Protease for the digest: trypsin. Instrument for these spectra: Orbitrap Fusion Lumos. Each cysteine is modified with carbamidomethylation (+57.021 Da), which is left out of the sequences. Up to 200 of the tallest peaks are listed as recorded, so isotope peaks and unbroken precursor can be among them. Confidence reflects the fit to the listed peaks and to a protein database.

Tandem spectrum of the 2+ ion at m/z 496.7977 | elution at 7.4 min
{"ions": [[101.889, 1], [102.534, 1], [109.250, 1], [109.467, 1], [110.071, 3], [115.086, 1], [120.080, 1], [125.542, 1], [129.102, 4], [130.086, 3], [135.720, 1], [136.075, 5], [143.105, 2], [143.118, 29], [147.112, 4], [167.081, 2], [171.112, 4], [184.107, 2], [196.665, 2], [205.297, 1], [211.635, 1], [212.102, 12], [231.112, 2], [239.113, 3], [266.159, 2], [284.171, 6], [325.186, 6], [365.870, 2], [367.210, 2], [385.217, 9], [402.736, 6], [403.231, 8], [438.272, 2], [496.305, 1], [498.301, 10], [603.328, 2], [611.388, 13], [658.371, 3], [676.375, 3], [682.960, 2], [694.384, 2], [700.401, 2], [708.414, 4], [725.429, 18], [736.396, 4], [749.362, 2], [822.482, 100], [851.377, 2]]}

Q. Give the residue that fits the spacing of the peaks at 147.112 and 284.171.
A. Observed 137.059, residue mass 137.059, matched to histidine (H).

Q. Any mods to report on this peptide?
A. No reportable modification.

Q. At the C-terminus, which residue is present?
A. Lysine, K.

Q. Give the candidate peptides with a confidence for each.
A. GLPNLITHK 0.99

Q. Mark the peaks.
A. 110.071: imm. H, 129.102: y1-H2O+, 130.086: y1-NH3+, 143.118: a2+, 147.112: y1+, 171.112: b2+, 184.107: internal-PN-CO, 212.102: internal-PN, 239.113: internal-TH, 266.159: y2-H2O+, 284.171: y2+, 325.186: internal-LPN, 367.210: y3-H2O+, 385.217: y3+, 402.736: y7-H2O++, 403.231: y7-NH3++, 438.272: internal-LPNL, 611.388: y5+, 676.375: internal-PNLITH, 725.429: y6+, 822.482: y7+

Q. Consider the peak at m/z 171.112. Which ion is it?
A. That peak, m/z 171.112, is b2+: the first 2 residues (GL), charge 1+.

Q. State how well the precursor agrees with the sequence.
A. From the calculated m/z, 496.7980, an error of -0.6 ppm follows.

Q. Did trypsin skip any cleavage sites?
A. Zero missed sites.